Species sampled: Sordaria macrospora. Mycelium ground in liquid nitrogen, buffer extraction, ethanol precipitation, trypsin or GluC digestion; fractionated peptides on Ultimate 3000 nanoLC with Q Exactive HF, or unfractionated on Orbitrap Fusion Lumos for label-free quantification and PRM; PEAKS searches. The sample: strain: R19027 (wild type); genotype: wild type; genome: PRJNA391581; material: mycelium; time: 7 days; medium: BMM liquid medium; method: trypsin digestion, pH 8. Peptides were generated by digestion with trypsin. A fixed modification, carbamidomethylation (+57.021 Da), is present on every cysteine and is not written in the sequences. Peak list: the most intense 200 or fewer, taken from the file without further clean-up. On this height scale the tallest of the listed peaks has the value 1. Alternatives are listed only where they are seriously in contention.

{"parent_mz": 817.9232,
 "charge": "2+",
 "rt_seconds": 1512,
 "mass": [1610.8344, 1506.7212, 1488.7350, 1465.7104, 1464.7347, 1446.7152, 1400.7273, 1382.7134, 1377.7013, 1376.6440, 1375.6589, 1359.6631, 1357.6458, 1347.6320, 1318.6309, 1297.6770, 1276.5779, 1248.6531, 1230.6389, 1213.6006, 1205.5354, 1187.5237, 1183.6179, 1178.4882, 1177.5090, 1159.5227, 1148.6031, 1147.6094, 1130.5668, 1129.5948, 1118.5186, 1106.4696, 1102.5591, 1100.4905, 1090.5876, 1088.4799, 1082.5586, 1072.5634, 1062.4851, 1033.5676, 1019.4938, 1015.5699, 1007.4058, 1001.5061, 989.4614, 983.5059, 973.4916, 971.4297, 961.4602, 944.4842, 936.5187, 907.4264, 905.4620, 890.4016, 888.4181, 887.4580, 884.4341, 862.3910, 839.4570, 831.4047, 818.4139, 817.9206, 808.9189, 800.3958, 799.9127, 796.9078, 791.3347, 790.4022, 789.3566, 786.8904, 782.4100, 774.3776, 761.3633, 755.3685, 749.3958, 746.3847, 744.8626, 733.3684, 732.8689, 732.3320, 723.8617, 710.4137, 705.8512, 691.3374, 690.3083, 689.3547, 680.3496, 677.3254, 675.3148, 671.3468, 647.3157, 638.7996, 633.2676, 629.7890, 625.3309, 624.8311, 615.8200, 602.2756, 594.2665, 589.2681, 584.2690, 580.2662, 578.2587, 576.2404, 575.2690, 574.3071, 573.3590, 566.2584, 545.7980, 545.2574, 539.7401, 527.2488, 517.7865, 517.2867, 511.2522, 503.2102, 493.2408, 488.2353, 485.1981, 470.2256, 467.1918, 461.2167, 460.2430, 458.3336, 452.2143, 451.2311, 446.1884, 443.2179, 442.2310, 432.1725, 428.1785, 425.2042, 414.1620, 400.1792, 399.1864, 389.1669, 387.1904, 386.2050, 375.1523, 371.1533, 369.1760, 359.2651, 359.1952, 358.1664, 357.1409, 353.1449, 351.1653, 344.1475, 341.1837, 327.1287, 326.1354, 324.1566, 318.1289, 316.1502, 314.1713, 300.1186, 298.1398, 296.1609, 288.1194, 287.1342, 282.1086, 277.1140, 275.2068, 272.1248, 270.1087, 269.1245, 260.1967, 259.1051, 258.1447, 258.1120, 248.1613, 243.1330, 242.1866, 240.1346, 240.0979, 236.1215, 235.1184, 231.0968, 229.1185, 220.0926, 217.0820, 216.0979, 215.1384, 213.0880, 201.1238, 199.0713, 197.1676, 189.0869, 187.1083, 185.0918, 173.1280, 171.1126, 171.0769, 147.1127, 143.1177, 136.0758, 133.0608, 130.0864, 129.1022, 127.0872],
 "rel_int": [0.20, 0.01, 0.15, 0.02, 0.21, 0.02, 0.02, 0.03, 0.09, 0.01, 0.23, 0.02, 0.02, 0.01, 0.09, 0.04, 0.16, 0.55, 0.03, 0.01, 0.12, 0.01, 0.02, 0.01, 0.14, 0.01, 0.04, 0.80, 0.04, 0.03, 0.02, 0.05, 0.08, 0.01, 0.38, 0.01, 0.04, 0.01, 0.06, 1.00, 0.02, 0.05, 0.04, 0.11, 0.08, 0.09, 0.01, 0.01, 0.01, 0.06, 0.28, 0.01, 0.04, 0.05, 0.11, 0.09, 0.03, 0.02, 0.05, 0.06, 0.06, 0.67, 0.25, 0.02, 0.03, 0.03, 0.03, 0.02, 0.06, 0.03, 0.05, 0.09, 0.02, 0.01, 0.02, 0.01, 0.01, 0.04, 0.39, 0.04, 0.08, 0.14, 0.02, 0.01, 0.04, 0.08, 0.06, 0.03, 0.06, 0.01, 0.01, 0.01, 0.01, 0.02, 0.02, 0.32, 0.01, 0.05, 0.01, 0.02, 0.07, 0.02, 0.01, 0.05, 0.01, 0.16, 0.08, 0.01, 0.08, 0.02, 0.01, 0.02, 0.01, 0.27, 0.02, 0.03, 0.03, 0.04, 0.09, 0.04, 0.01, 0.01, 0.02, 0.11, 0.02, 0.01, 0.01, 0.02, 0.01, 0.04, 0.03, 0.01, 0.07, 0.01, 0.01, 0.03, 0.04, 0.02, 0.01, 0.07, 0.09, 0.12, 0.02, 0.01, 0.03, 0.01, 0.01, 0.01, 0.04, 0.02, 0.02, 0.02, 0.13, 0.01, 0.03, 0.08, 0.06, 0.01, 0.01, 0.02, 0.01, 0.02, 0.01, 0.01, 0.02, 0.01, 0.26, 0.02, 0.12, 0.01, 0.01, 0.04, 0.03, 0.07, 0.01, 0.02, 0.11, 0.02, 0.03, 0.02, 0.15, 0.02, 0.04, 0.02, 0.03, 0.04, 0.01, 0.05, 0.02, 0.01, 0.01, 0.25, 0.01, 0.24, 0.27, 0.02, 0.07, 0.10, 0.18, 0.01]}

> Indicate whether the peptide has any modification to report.
No, none to report.

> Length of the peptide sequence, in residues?
The peptide is 16 residues long.

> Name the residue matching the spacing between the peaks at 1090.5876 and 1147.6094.
They sit 57.0218 apart, and that matches glycine (G) (residue mass 57.0215).

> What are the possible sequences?
AVSETGGPPEHDVVLK
Reliability: high, 99%

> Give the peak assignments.
129.1022 y1-H2O, 130.0864 y1-NH3, 143.1177 a2, 147.1127 y1, 171.1126 b2, 187.1083 internal-VS, 189.0869 internal-SE-CO, 199.0713 internal-SE-H2O, 213.0880 internal-ET-H2O, 216.0979 internal-TGG, 217.0820 internal-SE, 231.0968 internal-ET, 240.1346 b3-H2O, 242.1866 y2-H2O, 258.1447 b3, 260.1967 y2, 270.1087 internal-ETG-H2O, 288.1194 internal-ETG, 298.1398 internal-VSE-H2O, 300.1186 internal-SET-H2O, 314.1713 internal-DVV, 316.1502 internal-VSE, 318.1289 internal-SET, 324.1566 internal-PPE, 359.1952 a4, 359.2651 y3, 369.1760 b4-H2O, 375.1523 internal-SETG, 387.1904 b4, 451.2311 internal-HDVV, 458.3336 y4, 460.2430 y8-NH3²⁺, 461.2167 internal-PPEH, 470.2256 b5-H2O, 488.2353 b5, 517.2867 y9²⁺, 517.7865 y9²⁺+i, 527.2488 b6-H2O, 545.2574 b6, 545.7980 y10²⁺, 573.3590 y5, 574.3071 y11²⁺, 576.2404 internal-PPEHD, 578.2587 internal-PEHDV, 584.2690 b7-H2O, 602.2756 b7, 624.8311 y12²⁺, 625.3309 y12²⁺+i, 629.7890 b13-H2O²⁺, 638.7996 b13²⁺, 677.3254 internal-PEHDVV, 680.3496 y13-H2O²⁺, 689.3547 y13²⁺, 710.4137 y6, 723.8617 y14-H2O²⁺, 732.8689 y14²⁺, 733.3684 y14²⁺+i, 744.8626 b15²⁺, 782.4100 y15²⁺, 808.9189 precursor-H2O²⁺, 817.9206 precursor²⁺, 839.4570 y7, 936.5187 y8, 1033.5676 y9, 1062.4851 b11, 1090.5876 y10, 1129.5948 y11-H2O, 1147.6094 y11, 1148.6031 y11+i, 1177.5090 b12, 1230.6389 y12-H2O, 1248.6531 y12, 1276.5779 b13, 1357.6458 b14-H2O, 1375.6589 b14, 1377.7013 y13, 1446.7152 y14-H2O, 1464.7347 y14, 1488.7350 b15

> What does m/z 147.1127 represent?
The ion at m/z 147.1127 is y1, corresponding to the last residue (K), charge 1+.